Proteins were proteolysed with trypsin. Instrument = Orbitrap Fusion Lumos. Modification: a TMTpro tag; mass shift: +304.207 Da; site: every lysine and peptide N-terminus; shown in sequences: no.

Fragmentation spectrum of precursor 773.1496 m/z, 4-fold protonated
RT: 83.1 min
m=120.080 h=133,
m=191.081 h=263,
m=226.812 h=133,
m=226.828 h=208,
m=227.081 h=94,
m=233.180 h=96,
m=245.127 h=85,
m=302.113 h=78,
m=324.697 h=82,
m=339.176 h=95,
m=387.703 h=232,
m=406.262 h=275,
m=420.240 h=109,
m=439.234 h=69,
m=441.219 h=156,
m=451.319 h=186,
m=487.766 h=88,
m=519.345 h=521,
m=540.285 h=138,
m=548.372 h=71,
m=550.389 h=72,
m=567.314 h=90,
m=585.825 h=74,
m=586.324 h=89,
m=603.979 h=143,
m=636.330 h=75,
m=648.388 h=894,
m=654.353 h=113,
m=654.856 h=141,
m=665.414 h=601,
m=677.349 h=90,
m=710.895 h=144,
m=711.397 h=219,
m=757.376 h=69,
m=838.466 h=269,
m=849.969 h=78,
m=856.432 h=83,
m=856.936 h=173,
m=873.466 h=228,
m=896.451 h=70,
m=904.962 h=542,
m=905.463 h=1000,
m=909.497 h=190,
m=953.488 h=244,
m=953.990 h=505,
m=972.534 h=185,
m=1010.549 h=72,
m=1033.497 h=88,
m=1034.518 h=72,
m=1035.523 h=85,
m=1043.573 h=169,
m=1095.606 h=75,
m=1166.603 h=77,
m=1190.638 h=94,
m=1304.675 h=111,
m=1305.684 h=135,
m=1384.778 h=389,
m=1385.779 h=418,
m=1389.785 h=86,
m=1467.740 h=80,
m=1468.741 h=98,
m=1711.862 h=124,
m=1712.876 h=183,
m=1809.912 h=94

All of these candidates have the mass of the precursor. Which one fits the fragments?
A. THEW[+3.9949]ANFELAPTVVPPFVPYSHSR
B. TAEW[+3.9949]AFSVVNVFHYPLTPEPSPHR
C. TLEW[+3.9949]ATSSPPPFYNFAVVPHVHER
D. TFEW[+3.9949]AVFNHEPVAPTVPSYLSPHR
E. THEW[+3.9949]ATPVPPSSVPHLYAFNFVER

The answer is C. b and y ion matches: 1 for A, 1 for B, 21 for C, 1 for D and 3 for E.

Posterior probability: 90%
Identified fragments:
* 120.080 = immonium F
* 245.127 = int. PF
* 339.176 = y5 2+
* 387.703 = y6 2+
* 406.262 = b1
* 439.234 = int. PPPF
* 441.219 = y3
* 519.345 = b2
* 540.285 = y4
* 648.388 = b3
* 677.349 = y5
* 757.376 = y6-NH3
* 838.466 = b4
* 856.432 = y14 2+
* 873.466 = y7
* 896.451 = y15-NH3 2+
* 904.962 = y15 2+
* 905.463 = y15 2+ 13C
* 909.497 = b5
* 953.488 = y16 2+
* 953.990 = y16 2+ 13C
* 972.534 = y8
* 1010.549 = b6
* 1043.573 = y9
* 1166.603 = b8-H2O
* 1190.638 = y10
* 1304.675 = y11
* 1305.684 = y11 13C
* 1467.740 = y12
* 1468.741 = y12 13C
* 1711.862 = y14
* 1712.876 = y14 13C